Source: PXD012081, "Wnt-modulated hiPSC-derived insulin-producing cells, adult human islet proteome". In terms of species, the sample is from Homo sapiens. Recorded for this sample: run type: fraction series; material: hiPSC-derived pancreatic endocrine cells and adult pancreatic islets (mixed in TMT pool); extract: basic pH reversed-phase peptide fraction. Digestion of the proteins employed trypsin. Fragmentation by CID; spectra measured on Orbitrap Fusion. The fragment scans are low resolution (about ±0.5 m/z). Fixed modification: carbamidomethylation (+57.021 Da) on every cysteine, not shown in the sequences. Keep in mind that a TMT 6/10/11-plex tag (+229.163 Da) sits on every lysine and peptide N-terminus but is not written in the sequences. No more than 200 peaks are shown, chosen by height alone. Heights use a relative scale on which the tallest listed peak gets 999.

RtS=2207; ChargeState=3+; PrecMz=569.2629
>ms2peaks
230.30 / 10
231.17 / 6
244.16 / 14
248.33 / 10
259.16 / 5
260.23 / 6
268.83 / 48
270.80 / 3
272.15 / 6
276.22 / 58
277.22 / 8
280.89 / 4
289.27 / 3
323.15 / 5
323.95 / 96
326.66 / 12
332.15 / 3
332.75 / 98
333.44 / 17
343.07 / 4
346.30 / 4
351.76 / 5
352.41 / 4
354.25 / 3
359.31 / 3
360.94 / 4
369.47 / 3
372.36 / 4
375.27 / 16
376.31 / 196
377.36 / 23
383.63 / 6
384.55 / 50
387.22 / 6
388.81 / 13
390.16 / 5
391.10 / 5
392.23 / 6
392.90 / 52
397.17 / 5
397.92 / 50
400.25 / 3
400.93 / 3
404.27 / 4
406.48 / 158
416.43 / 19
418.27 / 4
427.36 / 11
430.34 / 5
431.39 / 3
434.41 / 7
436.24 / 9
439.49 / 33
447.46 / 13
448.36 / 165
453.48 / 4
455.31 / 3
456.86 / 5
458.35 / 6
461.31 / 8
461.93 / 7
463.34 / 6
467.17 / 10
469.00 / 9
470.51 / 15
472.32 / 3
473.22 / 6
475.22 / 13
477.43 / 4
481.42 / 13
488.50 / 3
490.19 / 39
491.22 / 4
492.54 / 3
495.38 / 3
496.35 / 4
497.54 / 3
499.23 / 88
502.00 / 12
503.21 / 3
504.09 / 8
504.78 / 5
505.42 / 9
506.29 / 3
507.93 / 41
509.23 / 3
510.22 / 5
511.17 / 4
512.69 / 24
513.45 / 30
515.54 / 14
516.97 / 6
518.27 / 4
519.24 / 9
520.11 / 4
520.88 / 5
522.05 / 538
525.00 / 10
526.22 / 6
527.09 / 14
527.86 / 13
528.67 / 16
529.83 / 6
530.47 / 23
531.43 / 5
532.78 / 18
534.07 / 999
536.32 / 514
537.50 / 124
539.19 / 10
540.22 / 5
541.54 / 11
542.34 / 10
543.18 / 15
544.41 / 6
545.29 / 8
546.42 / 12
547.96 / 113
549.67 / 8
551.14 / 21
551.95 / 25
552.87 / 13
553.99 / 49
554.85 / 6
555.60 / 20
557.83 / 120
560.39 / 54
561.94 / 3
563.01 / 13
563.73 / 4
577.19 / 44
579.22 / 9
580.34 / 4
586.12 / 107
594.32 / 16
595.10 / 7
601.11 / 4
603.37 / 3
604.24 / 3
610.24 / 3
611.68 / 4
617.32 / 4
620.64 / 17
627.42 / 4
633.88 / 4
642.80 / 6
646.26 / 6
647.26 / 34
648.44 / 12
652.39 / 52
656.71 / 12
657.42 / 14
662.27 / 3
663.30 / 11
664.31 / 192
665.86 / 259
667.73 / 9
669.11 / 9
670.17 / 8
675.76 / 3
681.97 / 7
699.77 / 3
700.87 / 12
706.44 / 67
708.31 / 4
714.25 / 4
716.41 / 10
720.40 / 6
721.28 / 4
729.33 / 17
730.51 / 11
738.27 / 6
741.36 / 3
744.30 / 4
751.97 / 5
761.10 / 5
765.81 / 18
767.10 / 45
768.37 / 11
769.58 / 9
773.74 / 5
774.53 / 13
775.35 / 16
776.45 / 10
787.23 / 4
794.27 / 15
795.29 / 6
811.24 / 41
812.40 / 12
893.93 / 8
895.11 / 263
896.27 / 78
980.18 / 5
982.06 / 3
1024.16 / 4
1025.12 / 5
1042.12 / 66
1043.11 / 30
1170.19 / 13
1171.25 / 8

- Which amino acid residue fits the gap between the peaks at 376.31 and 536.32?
  The match is cysteine (C) with carbamidomethylation: gap 160.01, residue mass 160.03.

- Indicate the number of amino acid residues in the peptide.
  9 residues in total.

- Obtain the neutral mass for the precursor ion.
  It is 1704.767 Da, since (m/z − 1.00728) × 3 gives that value.

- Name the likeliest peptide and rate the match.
  1. CDM(+15.99)DQFQCK - confident

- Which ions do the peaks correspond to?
  268.83 y2^2, 332.75 y3^2, 376.31 y1, 377.36 y1 iso1, 406.48 y4^2, 448.36 b5^2, 512.69 b6-H2O^2, 522.05 b6^2, 536.32 y2, 537.50 y2 iso1, 586.12 b7^2, 647.26 y3-NH3, 648.44 y3-NH3 iso1, 652.39 b3, 664.31 y3, 665.86 b8^2, 767.10 b4, 811.24 y4, 812.40 y4 iso1, 895.11 b5, 896.27 b5 iso1